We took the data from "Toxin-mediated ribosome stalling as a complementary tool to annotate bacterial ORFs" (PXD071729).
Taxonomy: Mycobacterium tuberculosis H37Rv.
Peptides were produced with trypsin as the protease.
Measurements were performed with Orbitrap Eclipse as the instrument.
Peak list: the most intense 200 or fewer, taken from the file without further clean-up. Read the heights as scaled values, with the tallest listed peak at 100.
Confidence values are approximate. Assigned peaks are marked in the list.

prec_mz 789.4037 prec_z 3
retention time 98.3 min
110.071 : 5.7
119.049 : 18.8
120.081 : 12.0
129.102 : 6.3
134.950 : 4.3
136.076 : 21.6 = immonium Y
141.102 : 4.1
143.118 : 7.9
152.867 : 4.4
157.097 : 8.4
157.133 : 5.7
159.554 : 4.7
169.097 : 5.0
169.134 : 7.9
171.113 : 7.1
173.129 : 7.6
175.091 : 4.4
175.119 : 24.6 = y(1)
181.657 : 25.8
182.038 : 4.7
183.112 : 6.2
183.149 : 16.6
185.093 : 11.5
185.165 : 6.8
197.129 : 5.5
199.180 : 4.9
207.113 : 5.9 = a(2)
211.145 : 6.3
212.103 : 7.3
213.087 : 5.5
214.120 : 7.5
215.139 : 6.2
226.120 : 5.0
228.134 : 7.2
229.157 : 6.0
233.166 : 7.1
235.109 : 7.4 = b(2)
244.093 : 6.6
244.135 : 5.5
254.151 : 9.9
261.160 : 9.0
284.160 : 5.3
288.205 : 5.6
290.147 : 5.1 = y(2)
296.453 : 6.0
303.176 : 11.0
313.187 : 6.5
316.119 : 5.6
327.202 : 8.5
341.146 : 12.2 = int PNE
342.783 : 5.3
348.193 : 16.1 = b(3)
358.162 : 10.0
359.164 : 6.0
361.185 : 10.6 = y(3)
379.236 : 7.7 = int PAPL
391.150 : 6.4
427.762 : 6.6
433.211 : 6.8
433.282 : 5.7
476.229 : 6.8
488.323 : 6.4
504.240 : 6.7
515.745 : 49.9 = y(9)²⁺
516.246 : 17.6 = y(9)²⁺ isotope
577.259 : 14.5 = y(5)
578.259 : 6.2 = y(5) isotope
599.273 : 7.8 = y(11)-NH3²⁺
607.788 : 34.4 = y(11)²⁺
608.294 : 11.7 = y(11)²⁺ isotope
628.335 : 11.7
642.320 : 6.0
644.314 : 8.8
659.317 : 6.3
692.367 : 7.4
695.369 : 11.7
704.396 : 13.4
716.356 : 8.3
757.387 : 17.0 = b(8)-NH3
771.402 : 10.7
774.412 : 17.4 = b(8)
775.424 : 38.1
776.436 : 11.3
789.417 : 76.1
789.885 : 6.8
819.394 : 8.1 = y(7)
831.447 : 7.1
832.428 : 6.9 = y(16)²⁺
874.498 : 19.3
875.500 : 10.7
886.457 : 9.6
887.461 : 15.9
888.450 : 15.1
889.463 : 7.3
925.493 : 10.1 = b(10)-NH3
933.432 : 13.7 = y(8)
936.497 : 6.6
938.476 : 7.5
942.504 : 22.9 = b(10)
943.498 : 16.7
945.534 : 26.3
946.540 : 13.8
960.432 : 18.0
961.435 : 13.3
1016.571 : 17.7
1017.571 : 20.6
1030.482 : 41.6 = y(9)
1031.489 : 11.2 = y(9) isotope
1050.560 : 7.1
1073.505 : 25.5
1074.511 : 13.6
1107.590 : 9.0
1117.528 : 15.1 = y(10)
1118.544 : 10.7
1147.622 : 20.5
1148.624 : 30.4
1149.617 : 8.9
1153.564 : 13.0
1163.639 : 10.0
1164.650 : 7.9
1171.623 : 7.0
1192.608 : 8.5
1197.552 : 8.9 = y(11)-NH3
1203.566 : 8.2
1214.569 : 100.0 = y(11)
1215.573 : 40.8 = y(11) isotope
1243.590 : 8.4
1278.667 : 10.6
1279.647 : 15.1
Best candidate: YALLNGAAPAPLPSPNELTDADR (confidence 99%)
PTMs: none
Calculated mass: 2365.1914 Da
Explained intensity: 35%
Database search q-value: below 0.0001
From protein: Valine--tRNA ligase (valS, P9WFS9)
Measured neutral mass: 2365.189 Da
Stretches of unproven order: Y1-A2, L4-A7, P9-A10, P11-L12, E17-L18, T19-D20
Probably co-isolated: VAQDFAAVATDLVTR (2+), giving b(2) 171.113, y(4) 488.323, y(6) 704.396, y(8) 874.498, y(9) 945.534, y(10) 1016.571, y(11) 1163.639, y(12) 1278.667